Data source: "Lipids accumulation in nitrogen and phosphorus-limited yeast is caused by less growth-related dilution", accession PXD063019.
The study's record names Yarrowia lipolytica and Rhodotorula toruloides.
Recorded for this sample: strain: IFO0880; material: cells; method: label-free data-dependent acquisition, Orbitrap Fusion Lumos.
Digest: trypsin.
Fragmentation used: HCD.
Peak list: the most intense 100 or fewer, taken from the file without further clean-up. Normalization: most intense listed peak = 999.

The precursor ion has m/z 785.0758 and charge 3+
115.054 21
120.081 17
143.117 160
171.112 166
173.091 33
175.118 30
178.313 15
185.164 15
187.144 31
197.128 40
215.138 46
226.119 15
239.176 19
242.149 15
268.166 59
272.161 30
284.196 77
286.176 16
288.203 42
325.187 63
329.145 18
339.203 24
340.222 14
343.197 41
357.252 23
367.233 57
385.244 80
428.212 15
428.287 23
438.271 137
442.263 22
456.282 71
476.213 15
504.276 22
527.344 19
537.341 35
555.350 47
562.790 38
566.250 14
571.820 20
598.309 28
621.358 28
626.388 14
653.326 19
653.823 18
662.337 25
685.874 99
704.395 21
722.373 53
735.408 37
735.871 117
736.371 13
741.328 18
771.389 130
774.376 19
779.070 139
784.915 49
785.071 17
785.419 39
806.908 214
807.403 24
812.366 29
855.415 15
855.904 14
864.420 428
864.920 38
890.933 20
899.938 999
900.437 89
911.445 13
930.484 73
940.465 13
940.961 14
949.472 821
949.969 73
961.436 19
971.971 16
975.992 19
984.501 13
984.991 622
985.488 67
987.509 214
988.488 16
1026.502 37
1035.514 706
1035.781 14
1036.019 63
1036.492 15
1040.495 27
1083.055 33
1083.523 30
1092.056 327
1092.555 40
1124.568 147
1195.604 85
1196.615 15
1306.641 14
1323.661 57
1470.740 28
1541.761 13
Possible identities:
1) AVLTAVADAAFQAHGPETVSEIR (0.99)
Molecular formula: C103H165N29O34
Calculated mass: 2352.2074 Da
Intensity explained: 90%
Cleavages seen: 18 of 22
Taxon: Rhodotorula toruloides
Measured neutral mass: 2352.206 Da
Fragment annotation: F immonium 120.081, a2+ 143.117, b2+ 171.112, int. TA 173.091, y1+ 175.118, int. LT-CO 187.144, int. LT-H2O 197.128, int. LT 215.138, int. AVA 242.149, int. LTA-H2O 268.166, int. TAV 272.161, b3+ 284.196, int. LTA 286.176, y2+ 288.203, int. ADAA 329.145, int. TAVA 343.197, a4+ 357.252, b4-H2O+ 367.233, b4+ 385.244, a5+ 428.287, b5-H2O+ 438.271, b5+ 456.282, y4+ 504.276, b6-H2O+ 537.341, b6+ 555.350, y10++ 562.790, y11++ 598.309, b7+ 626.388, y12-H2O++ 653.326, y12-H2O++ M+1 653.823, y12++ 662.337, y6+ 704.395, y13++ 735.871, y13++ M+1 736.371, y14++ 771.389, p-H2O+++ 779.070, p+++ 785.071, y15++ 806.908, y15++ M+1 807.403, y16-H2O++ 855.415, y16-NH3++ 855.904, y16++ 864.420, y16++ M+1 864.920, y17-H2O++ 890.933, y17++ 899.938, y17++ M+1 900.437, y8+ 930.484, y18-H2O++ 940.465, y18-H2O++ M+1 940.961, y18++ 949.472, y18++ M+1 949.969, y19-H2O++ 975.992, y19++ 984.991, y19++ M+1 985.488, y9+ 987.509, y20-H2O++ 1026.502, y20++ 1035.514, y20++ M+1 1036.019, y21-H2O++ 1083.055, y21++ 1092.056, y21++ M+1 1092.555, y10+ 1124.568, y11+ 1195.604, y11+ M+1 1196.615, y12-NH3+ 1306.641, y12+ 1323.661, y13+ 1470.740, y14+ 1541.761